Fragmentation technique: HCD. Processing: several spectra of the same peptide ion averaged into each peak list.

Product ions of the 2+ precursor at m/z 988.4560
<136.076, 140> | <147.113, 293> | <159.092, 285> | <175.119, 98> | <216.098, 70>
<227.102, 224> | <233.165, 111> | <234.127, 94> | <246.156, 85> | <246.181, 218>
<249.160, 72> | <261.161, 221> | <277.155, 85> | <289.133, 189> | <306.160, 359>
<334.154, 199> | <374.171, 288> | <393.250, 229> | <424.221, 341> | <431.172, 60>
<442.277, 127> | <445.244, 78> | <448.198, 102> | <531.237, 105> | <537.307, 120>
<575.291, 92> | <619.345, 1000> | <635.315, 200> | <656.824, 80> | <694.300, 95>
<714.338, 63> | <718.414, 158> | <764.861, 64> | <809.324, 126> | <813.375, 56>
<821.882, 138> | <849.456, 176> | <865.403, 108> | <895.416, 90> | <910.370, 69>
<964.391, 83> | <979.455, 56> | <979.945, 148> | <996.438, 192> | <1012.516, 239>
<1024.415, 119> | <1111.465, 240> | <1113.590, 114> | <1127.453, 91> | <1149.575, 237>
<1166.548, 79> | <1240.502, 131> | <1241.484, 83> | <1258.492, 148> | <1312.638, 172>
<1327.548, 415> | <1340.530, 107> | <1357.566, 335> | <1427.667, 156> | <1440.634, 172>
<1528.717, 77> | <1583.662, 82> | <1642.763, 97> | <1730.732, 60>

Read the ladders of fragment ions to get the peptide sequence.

Precursor m/z = 988.4560, charge = 2+, neutral mass = 1974.897 Da.

y ions, from the C-terminus, starting at water plus a proton (19.018):
y1 147.113: +128.095 = K
y2 246.181: +99.068 = V
y3 393.250: +147.069 = F
y5 619.345: +226.095 = possibly E + P
y6 718.414: +99.069 = V
y7 849.456: +131.042 = M
y8 1012.516: +163.060 = Y
y9 1149.575: +137.059 = H
y10 1312.638: +163.063 = Y
y11 1427.667: +115.029 = maybe D
y12 1528.717: +101.050 = T
y13 1642.763: +114.046 = N
What remains between the final y ion and the whole peptide (MH+)? 333.14 = possibly F + W

Reading from the N-terminal end, the b series starts at a proton (1.007):
b2 334.154: +333.147 = possibly F + W
b3 448.198: +114.044 = N
b? 964.391: +516.193 = a gap of unknown composition
b? 1127.453: +163.062 = Y
b? 1258.492: +131.039 = M
b? 1357.566: +99.074 = V
b? 1583.662: +226.096 = possibly E + P
b? 1730.732: +147.070 = F
MH+ minus water minus the last b ion: 227.16 = possibly K + V

From these steps alone: [333.147 Da]NT[115.029 Da]YHYMV[226.096 Da]FVK.

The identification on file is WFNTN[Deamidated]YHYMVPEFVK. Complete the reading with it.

333.147 = WF (calculated 333.148)
115.029 = N[Deamidated] (calculated 115.027)
226.096 = PE (calculated 226.095)
Calculated mass 1974.897 Da; observed 1974.897 Da.

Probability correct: 99%
Assignments: Y immonium = 136.076; y(1) = 147.113; W immonium = 159.092; int(NT) = 216.098; int(PE) = 227.102; y(2) = 246.181; a(2) = 306.160; b(2) = 334.154; int(PEF) = 374.171; y(3) = 393.250; b(3)-NH3 = 431.172; b(3) = 448.198; b(4)-H2O = 531.237; y(9)(2+) = 575.291; y(5) = 619.345; y(10)(2+) = 656.824; y(11)(2+) = 714.338; y(6) = 718.414; y(12)(2+) = 764.861; b(6)-H2O = 809.324; y(13)-NH3(2+) = 813.375; y(13)(2+) = 821.882; y(7) = 849.456; y(14)(2+) = 895.416; b(7) = 964.391; precursor-H2O(2+) = 979.455; precursor-NH3(2+) = 979.945; y(8) = 1012.516; b(8) = 1127.453; y(9) = 1149.575; b(9) = 1258.492; y(10) = 1312.638; b(10)-NH3 = 1340.530; b(10) = 1357.566; y(11) = 1427.667; y(12) = 1528.717; b(12) = 1583.662; y(13) = 1642.763; b(13) = 1730.732